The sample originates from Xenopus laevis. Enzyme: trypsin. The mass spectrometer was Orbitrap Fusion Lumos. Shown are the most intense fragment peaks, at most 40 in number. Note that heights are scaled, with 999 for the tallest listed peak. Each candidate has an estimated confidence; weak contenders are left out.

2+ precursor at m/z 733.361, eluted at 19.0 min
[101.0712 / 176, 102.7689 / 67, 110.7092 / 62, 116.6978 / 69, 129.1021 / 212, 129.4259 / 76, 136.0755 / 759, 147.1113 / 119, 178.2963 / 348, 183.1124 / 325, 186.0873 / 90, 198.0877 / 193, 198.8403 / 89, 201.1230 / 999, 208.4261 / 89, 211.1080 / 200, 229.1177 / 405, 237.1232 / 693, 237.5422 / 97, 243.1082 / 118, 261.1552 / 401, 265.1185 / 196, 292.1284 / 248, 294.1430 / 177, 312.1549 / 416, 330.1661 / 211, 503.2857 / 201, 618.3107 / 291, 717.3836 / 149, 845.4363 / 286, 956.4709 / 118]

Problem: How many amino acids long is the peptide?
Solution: Number of residues: 13.

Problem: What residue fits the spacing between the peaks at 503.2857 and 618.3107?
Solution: The two peaks differ by 115.0250; this matches aspartate (D), residue mass 115.0269.

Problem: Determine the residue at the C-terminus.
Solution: Lysine (K)

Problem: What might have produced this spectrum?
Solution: EVTYQGAVDLENK - confident

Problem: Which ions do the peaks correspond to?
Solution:
147.11: y1
261.16: y2
503.29: y4
618.31: y5
717.38: y6
845.44: y8
229.12: b2
330.17: b3
129.10: y1-H2O
956.47: y9-NH3
211.11: b2-H2O
312.15: b3-H2O
201.12: a2
186.09: internal QG
237.12: internal TY-CO
265.12: internal TY
292.13: internal YQ
101.07: immonium Q
136.08: immonium Y